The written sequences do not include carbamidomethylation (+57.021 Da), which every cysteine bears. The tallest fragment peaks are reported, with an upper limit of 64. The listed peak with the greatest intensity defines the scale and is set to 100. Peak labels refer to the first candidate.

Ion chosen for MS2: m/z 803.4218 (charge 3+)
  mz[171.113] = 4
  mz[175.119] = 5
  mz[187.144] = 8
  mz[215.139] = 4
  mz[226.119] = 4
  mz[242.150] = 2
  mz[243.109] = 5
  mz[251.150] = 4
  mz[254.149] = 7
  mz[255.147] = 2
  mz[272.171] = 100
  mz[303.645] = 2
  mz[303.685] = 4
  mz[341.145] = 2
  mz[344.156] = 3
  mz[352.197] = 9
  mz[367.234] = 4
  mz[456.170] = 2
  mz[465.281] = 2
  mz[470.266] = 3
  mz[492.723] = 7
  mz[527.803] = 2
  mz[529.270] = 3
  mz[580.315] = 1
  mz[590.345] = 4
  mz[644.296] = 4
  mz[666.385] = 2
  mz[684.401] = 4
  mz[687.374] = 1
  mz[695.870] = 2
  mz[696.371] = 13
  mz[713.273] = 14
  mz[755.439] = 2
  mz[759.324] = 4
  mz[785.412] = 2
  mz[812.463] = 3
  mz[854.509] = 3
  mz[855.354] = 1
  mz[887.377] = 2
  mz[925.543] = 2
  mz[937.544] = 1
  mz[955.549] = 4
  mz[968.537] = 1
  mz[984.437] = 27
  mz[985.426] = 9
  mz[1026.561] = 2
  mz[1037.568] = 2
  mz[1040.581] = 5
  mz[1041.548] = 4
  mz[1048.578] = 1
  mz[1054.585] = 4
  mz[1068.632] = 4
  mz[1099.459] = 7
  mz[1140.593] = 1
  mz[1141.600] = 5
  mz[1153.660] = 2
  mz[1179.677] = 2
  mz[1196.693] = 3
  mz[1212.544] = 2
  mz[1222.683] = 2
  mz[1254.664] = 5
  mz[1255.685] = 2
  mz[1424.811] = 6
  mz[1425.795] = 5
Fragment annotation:
y1	175.12
y2	272.17
y5	529.27
y6	644.30
y7	759.32
y8	887.38
y9	984.44
y9++	492.72
y10	1099.46
y11	1212.54
b2	171.11
b9	854.51
b10	955.55
b11	1068.63
b12	1196.69
b14	1424.81
y2-NH3	255.15
b3-H2O	254.15
b10-H2O	937.54
b12-NH3	1179.68
b12-NH3++	590.35
internal LT-CO	187.14
internal LT	215.14
internal PQ	226.12
internal LQ	242.15
internal GGQ	243.11
internal DPQ	341.15
internal DPQD	456.17
First choice: GLTVGGQKITLQLDPQDDAADPR (confidence 0.99)
Modified residues: none
Share of listed intensity explained: 64%
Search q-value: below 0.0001
Measured neutral mass: 2407.244 Da
Stretches of unproven order: G1-L2, T3-I9, A19-D21

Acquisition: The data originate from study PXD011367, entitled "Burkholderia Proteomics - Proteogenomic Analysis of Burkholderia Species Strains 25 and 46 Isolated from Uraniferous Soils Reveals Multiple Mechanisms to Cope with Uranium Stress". Sample species: Burkholderia sp. H5.7(2011). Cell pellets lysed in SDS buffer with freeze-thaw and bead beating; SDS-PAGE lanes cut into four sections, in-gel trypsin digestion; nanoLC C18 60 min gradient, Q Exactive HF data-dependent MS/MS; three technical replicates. Conditions of this sample: strain: SRS-46; genome: SAMN08567954; material: cells; treatment: uranyl nitrate; dose: 1000 µM uranium; time: 1 day; medium: 4 M medium with 0.04% yeast extract. Protein cleavage by trypsin.